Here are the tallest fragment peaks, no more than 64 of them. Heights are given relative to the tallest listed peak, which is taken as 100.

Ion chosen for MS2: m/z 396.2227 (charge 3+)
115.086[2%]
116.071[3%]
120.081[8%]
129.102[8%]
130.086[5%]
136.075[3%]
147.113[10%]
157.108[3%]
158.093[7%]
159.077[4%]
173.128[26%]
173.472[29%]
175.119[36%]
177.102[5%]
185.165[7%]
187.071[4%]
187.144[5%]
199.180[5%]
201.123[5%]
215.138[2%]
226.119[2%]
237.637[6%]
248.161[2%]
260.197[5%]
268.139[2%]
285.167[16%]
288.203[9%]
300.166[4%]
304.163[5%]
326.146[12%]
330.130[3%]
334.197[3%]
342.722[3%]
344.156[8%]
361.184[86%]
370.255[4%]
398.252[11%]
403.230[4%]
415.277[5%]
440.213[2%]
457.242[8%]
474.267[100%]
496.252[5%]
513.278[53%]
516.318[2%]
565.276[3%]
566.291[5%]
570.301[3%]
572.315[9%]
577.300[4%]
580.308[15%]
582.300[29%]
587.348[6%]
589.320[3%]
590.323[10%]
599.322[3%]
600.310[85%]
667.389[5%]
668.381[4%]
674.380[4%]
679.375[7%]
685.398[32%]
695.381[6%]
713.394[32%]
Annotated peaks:
y1+ +R	175.119
y2+ +E	304.163
y3+ +G	361.184
y4+ +L	474.267
y4++	237.637
y5+ +I	587.348
y6+ +S	674.380
b2+ +RQ	285.167
b3+ +L	398.252
b4+ +D	513.278
b5+ +S	600.310
b6+ +I	713.394
y1-H2O+	157.108
y1-NH3+	158.093
y3-NH3+	344.156
y4-NH3+	457.242
b2-NH3+	268.139
b4-NH3+	496.252
b5-H2O+	582.300
b6-H2O+	695.381
a3+	370.255
a5+	572.315
a6+	685.398
int(GE-CO)	159.077
int(SI-CO)	173.128
int(GE)	187.071
int(SI)	201.123
Call: RQLDSILGER (confident, 99%)
Mods: none
Error: -0.3 ppm
Matched intensity: 74%
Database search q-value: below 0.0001

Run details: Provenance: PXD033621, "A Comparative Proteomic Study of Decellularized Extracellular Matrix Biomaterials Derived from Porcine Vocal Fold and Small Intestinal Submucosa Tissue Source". The sample material stems from Sus scrofa. Recorded for this sample: material: vocal fold; treatment: decellularized. The peptides result from digestion with trypsin. The mass spectrometer used for acquisition was Orbitrap Fusion.